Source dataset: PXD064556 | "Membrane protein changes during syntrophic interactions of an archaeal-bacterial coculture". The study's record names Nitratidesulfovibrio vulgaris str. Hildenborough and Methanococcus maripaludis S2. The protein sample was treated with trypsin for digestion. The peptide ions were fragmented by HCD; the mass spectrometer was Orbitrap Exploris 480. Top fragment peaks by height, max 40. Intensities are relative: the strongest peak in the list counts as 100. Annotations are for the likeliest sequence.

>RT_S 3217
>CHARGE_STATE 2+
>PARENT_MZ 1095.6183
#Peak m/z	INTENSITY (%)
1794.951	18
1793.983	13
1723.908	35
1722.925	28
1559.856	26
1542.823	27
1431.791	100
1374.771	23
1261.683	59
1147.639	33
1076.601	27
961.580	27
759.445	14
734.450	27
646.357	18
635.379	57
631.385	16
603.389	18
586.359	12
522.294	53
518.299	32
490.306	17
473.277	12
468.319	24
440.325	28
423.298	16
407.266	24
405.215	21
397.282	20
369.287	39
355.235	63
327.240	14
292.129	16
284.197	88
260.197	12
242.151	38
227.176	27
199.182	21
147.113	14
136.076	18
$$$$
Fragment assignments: imm. Y 136.076, y1+ 147.113, a2+ 199.182, b2+ 227.176, int GLA 242.151, y2+ 260.197, b3+ 284.197, int YQ 292.129, int LGLA 355.235, a4+ 369.287, b4+ 397.282, int GLAY 405.215, y3+ 407.266, a5+ 440.325, b5+ 468.319, y4+ 522.294, a6+ 603.389, b6+ 631.385, y5+ 635.379, y6+ 734.450, b7+ 759.445, y8+ 961.580, y9+ 1076.601, y10+ 1147.639, y11+ 1261.683, y12+ 1374.771, y13+ 1431.791, y14-NH3+ 1542.823, y14+ 1559.856, y15+ 1722.925
Assignment: LLGLAYQGLNADNLVIDFIK
Reliability: 0.99
PTMs: none
Elemental formula: C102H164N24O29
Calculated monoisotopic mass: 2189.2096 Da
Cleavages seen: 17 of 19
Measured neutral mass: 2189.222 Da
Peptide ends: one end was not made by the enzyme
Order taken from the database: N13-L14